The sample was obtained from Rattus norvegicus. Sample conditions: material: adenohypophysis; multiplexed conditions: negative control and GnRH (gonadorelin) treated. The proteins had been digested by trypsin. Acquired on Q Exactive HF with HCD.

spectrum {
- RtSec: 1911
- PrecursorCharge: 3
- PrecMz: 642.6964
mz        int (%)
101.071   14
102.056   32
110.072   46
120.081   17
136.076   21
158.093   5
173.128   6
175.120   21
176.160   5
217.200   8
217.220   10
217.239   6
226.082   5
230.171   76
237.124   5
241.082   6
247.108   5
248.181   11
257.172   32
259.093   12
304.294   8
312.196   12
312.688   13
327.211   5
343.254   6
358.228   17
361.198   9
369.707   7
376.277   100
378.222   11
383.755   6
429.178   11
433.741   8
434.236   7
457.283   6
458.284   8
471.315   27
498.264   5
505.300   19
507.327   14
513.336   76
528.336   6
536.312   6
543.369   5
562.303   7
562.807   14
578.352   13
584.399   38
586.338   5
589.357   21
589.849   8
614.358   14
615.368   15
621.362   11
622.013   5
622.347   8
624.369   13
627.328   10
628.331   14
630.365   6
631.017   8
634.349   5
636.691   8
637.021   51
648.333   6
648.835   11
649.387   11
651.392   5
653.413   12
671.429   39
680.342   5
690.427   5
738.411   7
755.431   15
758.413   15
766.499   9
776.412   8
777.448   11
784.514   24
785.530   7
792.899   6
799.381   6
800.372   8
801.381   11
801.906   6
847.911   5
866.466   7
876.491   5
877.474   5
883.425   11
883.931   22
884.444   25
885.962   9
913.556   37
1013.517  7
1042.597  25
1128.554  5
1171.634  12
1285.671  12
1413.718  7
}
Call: (+229.16)-QLISLEEENQHK(+229.16) (confident)
Elemental formula: C78[13C]8H142N20[15N]2O27
Calculated monoisotopic mass: 1925.0624 Da
Precursor error: +2.6 ppm
Backbone bonds with an ion: 11 of 11
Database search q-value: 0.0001
Neutral mass: 1925.067 Da
Order not shown by the fragments: none
Fragment ions:
101.071  immonium Q
102.056  immonium E
110.072  immonium H
230.171  tag ion
241.082  internal-EE-18
257.172  y2^2
259.093  internal-EE
312.688  y3-17^2
358.228  b1
369.707  y4-17^2
376.277  y1
378.222  y4^2
433.741  y5-18^2
434.236  y5-17^2
471.315  b2
498.264  y6-18^2
513.336  y2
584.399  b3
624.369  y3-17
628.331  y8^2
636.691  parent-18^3
637.021  parent-17^3
653.413  b4-18
671.429  b4
738.411  y4-17
755.431  y4
766.499  b5-18
776.412  y11-17^2
784.514  b5
866.466  y5-18
913.556  b6
1013.517  y6
1042.597  b7
1171.634  b8
1285.671  b9
1413.718  b10